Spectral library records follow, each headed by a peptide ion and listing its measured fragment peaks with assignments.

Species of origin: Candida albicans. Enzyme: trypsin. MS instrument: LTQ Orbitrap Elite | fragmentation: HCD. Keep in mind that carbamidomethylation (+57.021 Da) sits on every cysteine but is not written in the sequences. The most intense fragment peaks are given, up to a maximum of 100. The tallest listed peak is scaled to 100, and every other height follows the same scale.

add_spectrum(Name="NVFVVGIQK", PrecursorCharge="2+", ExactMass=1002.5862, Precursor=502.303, peaks=[(101.07, 7, "imm. Q"), (102.06, 10), (110.07, 16), (115.05, 5), (116.07, 3), (120.08, 100, "imm. F"), (127.09, 7), (129.07, 6), (129.10, 64, "y1-H2O+"), (130.07, 5), (130.09, 34, "y1-NH3+"), (136.08, 48), (141.10, 19), (143.12, 4), (147.11, 49, "y1+"), (157.06, 8), (157.13, 4), (159.09, 24), (169.10, 15), (169.13, 5), (171.11, 4), (173.13, 5), (175.07, 7), (175.12, 13), (181.10, 5), (183.11, 5), (183.15, 6), (186.12, 58, "a2+"), (197.13, 6), (197.17, 4), (199.18, 44), (200.14, 6), (201.12, 9), (203.07, 7), (211.14, 6), (214.12, 14, "b2+"), (215.14, 8), (218.15, 5), (219.15, 31), (226.12, 10), (227.18, 9), (228.14, 7), (229.12, 4), (233.13, 6), (233.17, 11), (240.14, 5), (242.15, 5), (243.11, 5), (243.14, 14), (244.13, 7), (247.15, 9), (250.12, 8), (257.16, 6, "y2-H2O+"), (258.15, 14, "y2-NH3+"), (260.20, 14), (261.13, 6), (261.16, 13), (263.14, 7), (275.17, 9, "y2+"), (276.15, 7), (278.11, 8), (283.15, 4), (284.13, 7), (294.18, 4), (299.06, 5), (331.20, 6), (356.22, 4), (360.23, 4), (361.19, 4, "b3+"), (378.72, 15), (387.19, 4), (389.24, 8), (389.70, 6), (391.20, 15), (403.24, 4, "internal FVVG"), (445.28, 9, "y4+"), (447.24, 6), (473.31, 4), (478.28, 4), (489.28, 5), (500.27, 4), (504.28, 5), (511.26, 5), (518.28, 6), (544.35, 12, "y5+"), (560.32, 5), (577.35, 5), (588.34, 6), (615.41, 4), (629.32, 5), (643.42, 6, "y6+"), (659.38, 10), (681.35, 4), (689.37, 6), (690.43, 3), (747.41, 10), (756.43, 12), (778.40, 7), (779.43, 13), (790.49, 14, "y7+")])
Confidence in the match: 0.99

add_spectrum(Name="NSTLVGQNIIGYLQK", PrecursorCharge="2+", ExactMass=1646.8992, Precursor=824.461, peaks=[(101.07, 8, "imm. Q"), (102.06, 11), (110.07, 17), (116.05, 11), (120.08, 22), (129.10, 18, "y1-H2O+"), (130.07, 6), (130.09, 9, "y1-NH3+"), (132.08, 7), (136.08, 14, "imm. Y"), (141.10, 5), (147.11, 18, "y1+"), (159.09, 22), (169.10, 7), (169.13, 5), (174.09, 6, "a2+"), (175.12, 15), (185.17, 7), (186.09, 6), (187.11, 5), (187.15, 8), (197.13, 6), (199.11, 5), (200.14, 5), (202.08, 31, "b2+"), (209.14, 5), (213.16, 5), (215.10, 8), (215.14, 11), (227.10, 7), (228.14, 7), (230.08, 5), (235.13, 7), (240.14, 5), (241.14, 5), (242.15, 7), (244.17, 29), (257.16, 9, "y2-H2O+"), (258.17, 14), (263.12, 40), (267.11, 18), (268.09, 6), (275.17, 9, "y2+"), (284.16, 5), (285.12, 56, "b3-H2O+"), (286.16, 16), (291.12, 16), (298.14, 11), (300.13, 6, "internal GQN"), (303.13, 16, "b3+"), (315.20, 16), (328.19, 21), (334.18, 5, "internal IGY"), (338.18, 5), (363.17, 8), (373.12, 6), (385.22, 8), (386.24, 8), (388.26, 12, "y3+"), (398.21, 27, "b4-H2O+"), (399.22, 6), (405.16, 19), (413.22, 8, "internal GQNI"), (416.22, 11, "b4+"), (441.27, 18), (461.25, 6), (470.27, 10), (499.33, 6), (503.16, 9), (512.31, 24), (520.19, 63), (551.32, 6, "y4+"), (574.23, 7), (583.35, 10), (591.25, 6), (606.29, 21), (608.34, 33, "y5+"), (619.26, 7), (721.31, 6), (721.43, 16, "y6+"), (767.35, 10), (792.35, 16), (826.52, 100), (834.41, 58), (852.44, 5), (880.44, 21), (905.45, 16), (948.56, 9, "y8+"), (949.58, 5), (962.47, 51), (992.47, 12), (1033.51, 66), (1121.48, 5), (1132.58, 10), (1133.63, 34, "y10+"), (1154.48, 13), (1232.71, 17, "y11+"), (1247.62, 5), (1267.57, 10), (1366.62, 9)])
Confidence in the match: 0.99